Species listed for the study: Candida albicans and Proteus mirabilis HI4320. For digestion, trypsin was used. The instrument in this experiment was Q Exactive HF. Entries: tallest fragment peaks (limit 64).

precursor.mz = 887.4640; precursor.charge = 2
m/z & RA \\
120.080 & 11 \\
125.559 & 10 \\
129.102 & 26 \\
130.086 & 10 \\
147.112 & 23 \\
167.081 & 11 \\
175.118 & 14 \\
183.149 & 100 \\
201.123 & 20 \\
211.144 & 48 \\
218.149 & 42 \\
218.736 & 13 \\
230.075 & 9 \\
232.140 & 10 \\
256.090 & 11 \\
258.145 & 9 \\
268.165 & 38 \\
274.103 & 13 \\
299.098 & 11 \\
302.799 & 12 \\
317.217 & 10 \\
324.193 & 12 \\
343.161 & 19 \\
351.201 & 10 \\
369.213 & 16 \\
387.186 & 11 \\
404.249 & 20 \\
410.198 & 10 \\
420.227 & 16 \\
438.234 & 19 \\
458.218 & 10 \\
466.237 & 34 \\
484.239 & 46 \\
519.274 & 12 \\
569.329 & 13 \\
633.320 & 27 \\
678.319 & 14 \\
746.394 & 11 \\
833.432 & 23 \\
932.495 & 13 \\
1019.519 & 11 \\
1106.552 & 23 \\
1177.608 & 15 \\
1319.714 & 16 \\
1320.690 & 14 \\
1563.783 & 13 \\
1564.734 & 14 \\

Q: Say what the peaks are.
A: 183.15 a2 | 211.14 b2 | 484.24 b5 | 218.15 y2 | 268.17 b3 | 633.32 y6 | 129.10 y1-H2O | 1106.55 y11 | 833.43 y8 | 147.11 y1 | 201.12 y2-NH3 | 404.25 y4 | 343.16 int IND | 369.21 b4 | 1177.61 y12 | 1563.78 y16 | 932.50 y9 | 274.10 int GTD | 519.27 y5 | 387.19 int LGTD | 256.09 int GTD-H2O | 746.39 y7 | 1019.52 y10 | 351.20 b4-H2O | 130.09 y1-NH3 | 317.22 y3 | 258.15 int SVA | 230.08 int ND

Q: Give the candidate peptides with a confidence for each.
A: PLGTDLASSVSINDSVAK [firm, 99%]